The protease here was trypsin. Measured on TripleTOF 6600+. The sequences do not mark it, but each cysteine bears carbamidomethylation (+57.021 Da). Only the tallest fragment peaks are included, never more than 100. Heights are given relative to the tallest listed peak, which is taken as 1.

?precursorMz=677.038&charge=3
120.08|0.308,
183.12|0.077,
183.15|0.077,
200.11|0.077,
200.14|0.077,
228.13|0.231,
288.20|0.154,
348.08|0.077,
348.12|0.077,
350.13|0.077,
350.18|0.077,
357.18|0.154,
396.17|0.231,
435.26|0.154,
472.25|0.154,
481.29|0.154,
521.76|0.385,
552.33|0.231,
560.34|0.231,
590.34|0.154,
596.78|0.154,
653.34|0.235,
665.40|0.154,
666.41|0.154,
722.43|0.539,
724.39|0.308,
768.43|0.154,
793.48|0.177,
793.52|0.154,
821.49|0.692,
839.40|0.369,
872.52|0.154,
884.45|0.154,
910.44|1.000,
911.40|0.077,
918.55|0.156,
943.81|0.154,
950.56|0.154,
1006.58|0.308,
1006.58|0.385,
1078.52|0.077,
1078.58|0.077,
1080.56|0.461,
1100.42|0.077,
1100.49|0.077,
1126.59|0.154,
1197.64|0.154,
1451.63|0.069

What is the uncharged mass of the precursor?
Taking the proton mass 1.00728 off the m/z and then multiplying by 3 gives 2028.092 Da.

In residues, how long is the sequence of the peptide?
Length: 19 residues.

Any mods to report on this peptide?
Yes, oxidation on M16.

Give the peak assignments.
- y2, 288.20
- y5, 653.34
- y6, 724.39
- y7, 839.40
- y8, 910.44
- y10, 1080.56
- b4, 481.29
- b5, 552.33
- b6, 665.40
- b7, 722.43
- b8, 821.49
- b10, 1006.58
- b11 2+, 560.34
- int VQ-CO, 200.14
- int VQ, 228.13
- imm. F, 120.08

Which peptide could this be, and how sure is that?
- NRPIALGVQGLADAFM[+15.9949]ALR	0.99

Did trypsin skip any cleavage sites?
It has none.

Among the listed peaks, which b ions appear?
b4, b5, b6, b7, b8, b10 and b11.

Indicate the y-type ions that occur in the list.
y2, y5, y6, y7, y8 and y10.